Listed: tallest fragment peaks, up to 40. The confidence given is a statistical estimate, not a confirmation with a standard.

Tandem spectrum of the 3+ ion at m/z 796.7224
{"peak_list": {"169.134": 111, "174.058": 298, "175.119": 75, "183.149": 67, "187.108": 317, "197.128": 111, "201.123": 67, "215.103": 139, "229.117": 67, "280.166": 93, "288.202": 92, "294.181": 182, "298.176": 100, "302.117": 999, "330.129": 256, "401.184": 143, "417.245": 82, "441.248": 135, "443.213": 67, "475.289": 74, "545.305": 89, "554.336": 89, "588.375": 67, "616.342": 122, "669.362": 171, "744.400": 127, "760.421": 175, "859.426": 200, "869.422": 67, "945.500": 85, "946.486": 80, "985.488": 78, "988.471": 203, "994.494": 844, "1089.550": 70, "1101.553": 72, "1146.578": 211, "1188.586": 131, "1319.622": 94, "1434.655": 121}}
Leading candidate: [Acetyl]-MQVPPVFIDMSLEDQAQELR, almost certain, 99%
Theoretical neutral mass: 2387.1501 Da | Precursor error: -2.0 ppm | Intensity explained: 72% | Source protein: Eukaryotic translation initiation factor 3 subunit M (PSYICH_LOCUS14216, A0A9P0DCH6) | Location: 1-20 | Precursor neutral mass: 2387.145 Da
Peak annotations: 175.119 y1, 288.202 y2, 417.245 y3, 545.305 y4, 616.342 y5, 744.400 y6, 859.426 y7, 988.471 y8, 1101.553 y9, 1188.586 y10, 1319.622 y11, 1434.655 y12, 994.494 y17++, 174.058 b1, 302.117 b2, 401.184 b3, 985.488 y17-H2O++, 169.134 int VP-CO, 197.128 int VP, 201.123 int SL, 229.117 int ID, 294.181 int VPP, 441.248 int PPVF, 554.336 int PPVFI, 669.362 int PPVFID

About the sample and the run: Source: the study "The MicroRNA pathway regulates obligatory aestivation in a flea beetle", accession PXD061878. The sample is from Psylliodes chrysocephalus. The sample: material: whole body, adult females (pool of 4). The proteins underwent trypsin digestion. MS2 spectra: HCD, acquired on Q Exactive.